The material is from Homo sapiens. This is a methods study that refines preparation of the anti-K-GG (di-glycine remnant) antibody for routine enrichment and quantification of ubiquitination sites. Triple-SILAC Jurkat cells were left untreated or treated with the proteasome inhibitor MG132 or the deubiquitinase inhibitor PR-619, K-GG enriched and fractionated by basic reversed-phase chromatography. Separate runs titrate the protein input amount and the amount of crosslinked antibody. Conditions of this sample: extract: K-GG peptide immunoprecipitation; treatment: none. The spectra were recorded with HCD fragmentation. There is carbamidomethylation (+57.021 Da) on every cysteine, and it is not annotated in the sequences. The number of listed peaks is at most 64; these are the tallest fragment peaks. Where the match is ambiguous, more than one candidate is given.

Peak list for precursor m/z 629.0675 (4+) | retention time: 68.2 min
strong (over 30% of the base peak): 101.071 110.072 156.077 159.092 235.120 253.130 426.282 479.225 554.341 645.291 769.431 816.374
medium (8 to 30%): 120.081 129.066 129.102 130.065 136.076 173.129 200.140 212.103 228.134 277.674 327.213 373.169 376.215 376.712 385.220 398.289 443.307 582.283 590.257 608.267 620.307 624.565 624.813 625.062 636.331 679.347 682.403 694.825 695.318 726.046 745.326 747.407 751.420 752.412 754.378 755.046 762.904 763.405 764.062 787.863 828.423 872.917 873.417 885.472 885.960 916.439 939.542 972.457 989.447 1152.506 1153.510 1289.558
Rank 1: RLGVQQSLGWVHYMIHEPEPH (0.99)
Modified residues: none | Elemental formula: C114H169N33O30S | Calculated monoisotopic mass: 2512.2434 Da | Error: -1.0 ppm | Explained intensity: 80% | Bonds covered: 17 of 20
Ions assigned: 101.07 is imm. Q, 110.07 is imm. H, 136.08 is imm. Y, 156.08 is y1, 159.09 is imm. W, 200.14 is VQ-CO internal, 228.13 is VQ internal, 235.12 is y2-H2O, 253.13 is y2, 277.67 is b5++, 327.21 is b3, 373.17 is y6++, 376.22 is b7-H2O++, 385.22 is b7++, 398.29 is a4, 426.28 is b4, 479.23 is y4, 554.34 is b5, 582.28 is y14+++, 590.26 is y5-H2O, 608.27 is y5, 624.57 is parent-H2O++++, 624.81 is parent-NH3++++, 625.06 is parent-NH3++++ iso1, 645.29 is y10++, 682.40 is b6, 694.83 is y11++, 745.33 is y6, 751.42 is b7-H2O, 752.41 is b7-NH3, 754.38 is b19+++, 762.90 is b13++, 763.41 is b13++ iso1, 769.43 is b7, 787.86 is y12++, 816.37 is y13++, 828.42 is b14++, 872.92 is y14++, 873.42 is y14++ iso1, 916.44 is y15++, 939.54 is b9, 989.45 is y8, 1152.51 is y9, 1153.51 is y9 iso1